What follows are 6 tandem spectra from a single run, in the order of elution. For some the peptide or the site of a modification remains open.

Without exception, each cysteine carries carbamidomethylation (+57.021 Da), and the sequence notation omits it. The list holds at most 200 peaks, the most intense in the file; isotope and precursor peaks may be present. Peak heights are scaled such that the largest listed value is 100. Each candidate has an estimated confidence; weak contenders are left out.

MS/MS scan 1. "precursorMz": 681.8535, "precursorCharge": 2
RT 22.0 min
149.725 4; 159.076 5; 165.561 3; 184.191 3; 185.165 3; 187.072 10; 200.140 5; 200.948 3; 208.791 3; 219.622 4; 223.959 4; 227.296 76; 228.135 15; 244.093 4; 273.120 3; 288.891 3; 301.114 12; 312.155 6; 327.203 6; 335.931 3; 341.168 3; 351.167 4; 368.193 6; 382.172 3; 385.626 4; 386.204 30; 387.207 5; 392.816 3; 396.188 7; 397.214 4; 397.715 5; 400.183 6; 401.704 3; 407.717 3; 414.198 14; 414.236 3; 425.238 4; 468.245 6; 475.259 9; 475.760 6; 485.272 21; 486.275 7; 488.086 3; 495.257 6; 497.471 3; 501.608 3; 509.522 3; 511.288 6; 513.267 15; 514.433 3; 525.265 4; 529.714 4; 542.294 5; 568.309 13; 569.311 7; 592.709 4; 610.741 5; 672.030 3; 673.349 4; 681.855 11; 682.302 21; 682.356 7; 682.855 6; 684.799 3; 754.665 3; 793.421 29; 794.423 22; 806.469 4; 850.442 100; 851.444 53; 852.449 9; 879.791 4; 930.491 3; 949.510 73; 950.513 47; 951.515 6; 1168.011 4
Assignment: GEGGIVGPQGPP[Oxidation]GPK - 65%
Ion assignments: 159.076 a_2 | 187.072 b_2 | 228.135 int. GGI | 244.093 b_3 | 273.120 a_4 | 301.114 b_4 | 327.203 int. GGIV | 386.204 a_5 | 387.207 a_5 isotope | 396.188 b_5-H2O | 397.214 y_8++ | 414.198 b_5 | 414.236 y_4 | 475.259 y_10++ | 475.760 y_10++ isotope | 485.272 a_6 | 486.275 a_6 isotope | 495.257 b_6-H2O | 511.288 y_5 | 513.267 b_6 | 568.309 y_6 | 569.311 y_6 isotope | 681.855 precursor++ | 682.356 precursor++ isotope | 682.855 precursor++ 2nd isotope | 793.421 y_8 | 794.423 y_8 isotope | 850.442 y_9 | 851.444 y_9 isotope | 852.449 y_9 2nd isotope | 949.510 y_10 | 950.513 y_10 isotope | 951.515 y_10 2nd isotope

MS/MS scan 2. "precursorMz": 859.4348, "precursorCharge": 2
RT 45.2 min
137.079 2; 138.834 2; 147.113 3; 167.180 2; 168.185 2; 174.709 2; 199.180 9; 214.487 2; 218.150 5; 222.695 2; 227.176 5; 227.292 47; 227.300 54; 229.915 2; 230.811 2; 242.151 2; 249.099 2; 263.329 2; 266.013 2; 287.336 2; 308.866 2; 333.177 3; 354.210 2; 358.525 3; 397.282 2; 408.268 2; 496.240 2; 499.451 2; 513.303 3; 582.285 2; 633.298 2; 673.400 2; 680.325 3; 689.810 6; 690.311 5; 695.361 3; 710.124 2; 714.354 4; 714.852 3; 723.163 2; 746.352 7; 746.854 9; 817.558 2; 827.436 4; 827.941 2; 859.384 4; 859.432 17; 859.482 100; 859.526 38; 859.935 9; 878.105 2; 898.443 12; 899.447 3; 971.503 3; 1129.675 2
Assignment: LILGLM[Dioxidation]M[Oxidation]PPAHYDAK - 90%
Modified residues: dioxidation on M6 and oxidation on M7
Elemental formula: C77H124N18O22S2
Theoretical neutral mass: 1716.8579 Da
Precursor mass error: -1.7 ppm
Order taken from the database: L5-M6, P8-A10
Ion assignments: 147.113 y_1 | 199.180 a_2 | 218.150 y_2 | 227.176 b_2 | 333.177 y_3 | 397.282 b_4 | 496.240 y_4 | 633.298 y_5 | 673.400 b_6 | 689.810 y_12++ | 690.311 y_12++ isotope | 714.354 y_13-CH4SO++ | 714.852 y_13-CH4SO++ isotope | 746.352 y_13++ | 746.854 y_13++ isotope | 827.436 precursor-CH4SO++ | 827.941 precursor-CH4SO++ isotope | 859.432 precursor++ | 859.935 precursor++ isotope | 898.443 y_8 | 899.447 y_8 isotope

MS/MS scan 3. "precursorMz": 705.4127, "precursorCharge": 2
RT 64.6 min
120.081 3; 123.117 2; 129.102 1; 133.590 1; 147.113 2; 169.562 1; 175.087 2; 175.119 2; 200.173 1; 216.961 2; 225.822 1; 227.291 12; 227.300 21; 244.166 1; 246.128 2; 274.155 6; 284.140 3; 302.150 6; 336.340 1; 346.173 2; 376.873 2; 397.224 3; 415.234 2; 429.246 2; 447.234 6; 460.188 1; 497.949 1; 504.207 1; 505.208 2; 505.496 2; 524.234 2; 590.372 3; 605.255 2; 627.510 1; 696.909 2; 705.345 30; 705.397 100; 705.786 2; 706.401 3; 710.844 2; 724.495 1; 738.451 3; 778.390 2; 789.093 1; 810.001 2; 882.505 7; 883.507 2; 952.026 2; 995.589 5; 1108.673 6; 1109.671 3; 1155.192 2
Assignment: W[Oxidation]VLIGSPLVGQPK - 75%
Ion assignments: 129.102 y_1-H2O | 147.113 y_1 | 175.087 a_1 | 244.166 y_2 | 274.155 a_2 | 284.140 b_2-H2O | 302.150 b_2 | 397.224 b_3-H2O | 415.234 b_3 | 429.246 y_4 | 738.451 y_7 | 882.505 b_8 | 883.507 b_8 isotope | 995.589 y_10 | 1108.673 y_11 | 1109.671 y_11 isotope

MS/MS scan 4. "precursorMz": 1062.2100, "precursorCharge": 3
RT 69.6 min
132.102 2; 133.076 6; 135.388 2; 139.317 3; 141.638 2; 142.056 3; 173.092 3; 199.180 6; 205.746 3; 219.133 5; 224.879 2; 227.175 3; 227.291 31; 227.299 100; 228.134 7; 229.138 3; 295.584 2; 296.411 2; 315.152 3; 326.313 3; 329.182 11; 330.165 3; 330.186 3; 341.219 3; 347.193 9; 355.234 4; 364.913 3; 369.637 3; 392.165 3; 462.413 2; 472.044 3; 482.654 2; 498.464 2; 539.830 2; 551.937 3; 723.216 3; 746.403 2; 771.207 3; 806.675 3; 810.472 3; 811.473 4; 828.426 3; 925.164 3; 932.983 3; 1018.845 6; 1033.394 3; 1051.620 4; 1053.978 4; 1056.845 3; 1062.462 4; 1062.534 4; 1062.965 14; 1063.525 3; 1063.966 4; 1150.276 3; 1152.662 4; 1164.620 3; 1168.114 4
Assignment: IIGAVDQIQLTQAQLEERQAEM[Oxidation]EGAVQSI - 90%
Modified residues: oxidation on M22
Elemental formula: C134H226N38O49S
Theoretical neutral mass: 3183.6082 Da
Precursor mass error: +0.0 ppm
Cleavage: one end was not made by the enzyme
Order taken from the database: G3-A4, V5-I8, Q9-L10, Q12-E21, M22-V26
Ion assignments: 132.102 y_1 | 199.180 a_2 | 219.133 y_2 | 227.175 b_2 | 329.182 y_3-H2O | 330.165 y_3-NH3 | 330.186 y_3-H2O isotope | 347.193 y_3 | 355.234 b_4 | 810.472 b_8 | 1051.620 b_10 | 1152.662 b_11 | 1168.114 b_21++

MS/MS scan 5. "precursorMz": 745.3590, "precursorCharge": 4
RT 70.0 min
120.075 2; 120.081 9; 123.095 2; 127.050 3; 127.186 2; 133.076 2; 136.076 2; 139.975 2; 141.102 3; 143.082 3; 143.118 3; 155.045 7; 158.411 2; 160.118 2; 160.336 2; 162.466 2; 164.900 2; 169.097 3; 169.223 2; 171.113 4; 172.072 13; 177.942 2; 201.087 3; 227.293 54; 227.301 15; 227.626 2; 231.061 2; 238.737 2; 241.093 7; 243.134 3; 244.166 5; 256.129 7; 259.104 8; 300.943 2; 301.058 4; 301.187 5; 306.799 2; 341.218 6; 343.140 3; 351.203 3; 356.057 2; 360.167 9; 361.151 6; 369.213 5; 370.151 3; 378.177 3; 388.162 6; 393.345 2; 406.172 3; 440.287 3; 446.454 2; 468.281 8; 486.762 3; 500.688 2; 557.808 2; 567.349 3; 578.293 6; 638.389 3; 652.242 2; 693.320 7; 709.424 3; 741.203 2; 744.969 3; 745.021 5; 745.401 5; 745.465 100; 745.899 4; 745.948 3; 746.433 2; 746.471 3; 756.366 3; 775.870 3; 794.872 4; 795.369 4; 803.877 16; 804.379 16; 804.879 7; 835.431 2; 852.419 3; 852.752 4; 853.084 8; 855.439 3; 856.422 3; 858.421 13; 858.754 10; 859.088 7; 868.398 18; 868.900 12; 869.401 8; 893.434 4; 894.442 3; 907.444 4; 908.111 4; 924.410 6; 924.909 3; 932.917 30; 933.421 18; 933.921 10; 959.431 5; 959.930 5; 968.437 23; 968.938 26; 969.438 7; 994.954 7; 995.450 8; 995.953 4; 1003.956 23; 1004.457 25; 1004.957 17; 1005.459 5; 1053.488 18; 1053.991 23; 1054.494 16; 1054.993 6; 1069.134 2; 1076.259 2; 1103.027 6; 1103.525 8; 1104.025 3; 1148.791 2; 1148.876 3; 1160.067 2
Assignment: GNSFPASLVVAAEEGEREQNSLDSW[Trp->Kynurenin]GPK - 85%
Modified residues: oxidation to kynurenine on W25
Elemental formula: C127H196N36O47
Theoretical neutral mass: 2977.4054 Da
Precursor mass error: +0.5 ppm
Order taken from the database: G1-N2, P5-L8, G15-N20, S21-L22, S24-W25, P27-K28
Ion assignments: 120.081 imm. F | 141.102 int. PA-CO | 143.082 int. AA | 143.118 int. VA-CO | 155.045 b_2-NH3 | 169.097 int. PA | 171.113 int. VA | 172.072 b_2 | 201.087 int. AE | 241.093 b_3-H2O | 244.166 y_2 | 256.129 int. PAS | 259.104 b_3 | 301.187 y_3 | 341.218 int. VVAA | 369.213 int. PASL | 378.177 a_4 | 388.162 b_4-H2O | 406.172 b_4 | 468.281 int. PASLV | 567.349 int. PASLVV | 578.293 y_5 | 693.320 y_6 | 756.366 b_8-H2O | 794.872 y_14-H2O++ | 795.369 y_14-H2O++ isotope | 803.877 y_14++ | 804.379 y_14++ isotope | 804.879 y_14++ 2nd isotope | 855.439 b_9-H2O | 856.422 b_9-NH3 | 858.421 y_24+++ | 858.754 y_24+++ isotope | 859.088 y_24+++ 2nd isotope | 868.398 y_15++ | 868.900 y_15++ isotope | 869.401 y_15++ 2nd isotope | 893.434 y_8 | 894.442 y_8 isotope | 907.444 y_25+++ | 924.410 y_16-NH3++ | 924.909 y_16-NH3++ isotope | 932.917 y_16++ | 933.421 y_16++ isotope | 933.921 y_16++ 2nd isotope | 959.431 y_17-H2O++ | 959.930 y_17-H2O++ isotope | 968.437 y_17++ | 968.938 y_17++ isotope | 969.438 y_17++ 2nd isotope | 994.954 y_18-H2O++ | 995.450 y_18-H2O++ isotope | 995.953 y_18-H2O++ 2nd isotope | 1003.956 y_18++ | 1004.457 y_18++ isotope | 1004.957 y_18++ 2nd isotope | 1005.459 y_18++ 3rd isotope | 1053.488 y_19++ | 1053.991 y_19++ isotope | 1054.494 y_19++ 2nd isotope | 1054.993 y_19++ 3rd isotope | 1103.027 y_20++ | 1103.525 y_20++ isotope | 1104.025 y_20++ 2nd isotope

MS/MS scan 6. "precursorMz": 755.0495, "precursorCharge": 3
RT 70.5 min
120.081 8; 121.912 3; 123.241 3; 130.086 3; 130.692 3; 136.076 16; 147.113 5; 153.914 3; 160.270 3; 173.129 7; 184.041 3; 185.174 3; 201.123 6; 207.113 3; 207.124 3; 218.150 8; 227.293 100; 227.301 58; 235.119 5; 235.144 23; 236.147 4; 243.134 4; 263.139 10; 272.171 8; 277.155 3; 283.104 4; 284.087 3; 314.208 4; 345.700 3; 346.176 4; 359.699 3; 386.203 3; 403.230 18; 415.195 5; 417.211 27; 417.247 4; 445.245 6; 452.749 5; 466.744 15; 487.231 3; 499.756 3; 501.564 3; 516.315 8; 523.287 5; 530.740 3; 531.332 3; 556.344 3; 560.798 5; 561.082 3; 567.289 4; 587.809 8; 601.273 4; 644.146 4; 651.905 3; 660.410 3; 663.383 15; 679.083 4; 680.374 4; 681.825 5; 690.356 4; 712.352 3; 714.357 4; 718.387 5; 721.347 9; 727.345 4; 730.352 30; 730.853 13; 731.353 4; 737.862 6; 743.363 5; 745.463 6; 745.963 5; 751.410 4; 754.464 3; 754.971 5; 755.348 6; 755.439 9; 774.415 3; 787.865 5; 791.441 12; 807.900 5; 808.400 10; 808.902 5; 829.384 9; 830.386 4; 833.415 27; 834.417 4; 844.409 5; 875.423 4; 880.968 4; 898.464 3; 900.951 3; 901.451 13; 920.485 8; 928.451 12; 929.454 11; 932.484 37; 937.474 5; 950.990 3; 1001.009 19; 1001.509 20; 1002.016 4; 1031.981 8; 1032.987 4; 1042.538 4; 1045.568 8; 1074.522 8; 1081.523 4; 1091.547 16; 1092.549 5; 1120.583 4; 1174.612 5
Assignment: YVTVLLDPHSYDAVVW[Trp->Kynurenin]EPR - 85%
Modified residues: oxidation to kynurenine on W16
Elemental formula: C105H155N25O31
Theoretical neutral mass: 2262.1321 Da
Precursor mass error: -2.4 ppm
Order taken from the database: Y1-V2, T3-V4, H9-A13, V15-E17, P18-R19
Ion assignments: 136.076 imm. Y | 235.144 a_2 | 236.147 a_2 isotope | 263.139 b_2 | 272.171 y_2 | 346.176 b_3-H2O | 445.245 b_4-H2O | 681.825 y_11++ | 690.356 y_5 | 721.347 y_12-H2O++ | 730.352 y_12++ | 730.853 y_12++ isotope | 731.353 y_12++ 2nd isotope | 737.862 b_13++ | 787.865 y_13++ | 844.409 y_14++ | 900.951 y_15++ | 1001.009 y_17++ | 1001.509 y_17++ isotope | 1002.016 y_17++ 2nd isotope

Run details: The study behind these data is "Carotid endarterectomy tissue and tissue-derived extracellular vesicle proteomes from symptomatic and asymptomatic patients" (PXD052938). The specimen is from Homo sapiens. Digested with trypsin. The instrument was Orbitrap Exploris 480, and the fragmentation method was HCD.